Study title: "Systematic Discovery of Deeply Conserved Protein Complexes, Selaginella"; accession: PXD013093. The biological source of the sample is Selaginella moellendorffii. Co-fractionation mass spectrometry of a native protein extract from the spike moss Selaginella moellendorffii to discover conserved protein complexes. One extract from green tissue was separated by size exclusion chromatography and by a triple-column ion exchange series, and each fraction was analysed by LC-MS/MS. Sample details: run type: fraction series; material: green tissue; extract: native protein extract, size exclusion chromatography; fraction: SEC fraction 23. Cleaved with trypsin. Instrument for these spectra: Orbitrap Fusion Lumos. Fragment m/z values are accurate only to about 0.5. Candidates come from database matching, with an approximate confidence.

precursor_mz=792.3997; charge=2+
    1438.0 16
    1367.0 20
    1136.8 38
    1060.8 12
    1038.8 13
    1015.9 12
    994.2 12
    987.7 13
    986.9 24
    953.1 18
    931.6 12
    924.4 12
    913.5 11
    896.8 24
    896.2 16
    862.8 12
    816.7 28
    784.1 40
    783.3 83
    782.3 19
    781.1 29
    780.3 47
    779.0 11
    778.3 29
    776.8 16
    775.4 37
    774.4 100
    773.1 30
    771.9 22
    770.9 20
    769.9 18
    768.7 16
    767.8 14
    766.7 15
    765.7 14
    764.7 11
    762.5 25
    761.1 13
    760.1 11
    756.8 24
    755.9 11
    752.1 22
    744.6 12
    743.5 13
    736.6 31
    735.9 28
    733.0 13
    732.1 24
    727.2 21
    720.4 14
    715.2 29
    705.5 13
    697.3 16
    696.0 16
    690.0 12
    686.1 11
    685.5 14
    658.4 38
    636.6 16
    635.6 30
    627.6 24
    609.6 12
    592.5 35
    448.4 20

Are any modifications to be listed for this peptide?
None.

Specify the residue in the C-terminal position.
Lysine [K].

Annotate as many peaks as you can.
448.4: y4, 931.6: y8, 685.5: y11 2+, 735.9: y12 2+, 924.4: b7, 1136.8: b9, 783.3: prec-H2O 2+

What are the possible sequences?
ITFYQDRPDVMAK
Estimated confidence: confident

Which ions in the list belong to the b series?
b7 and b9.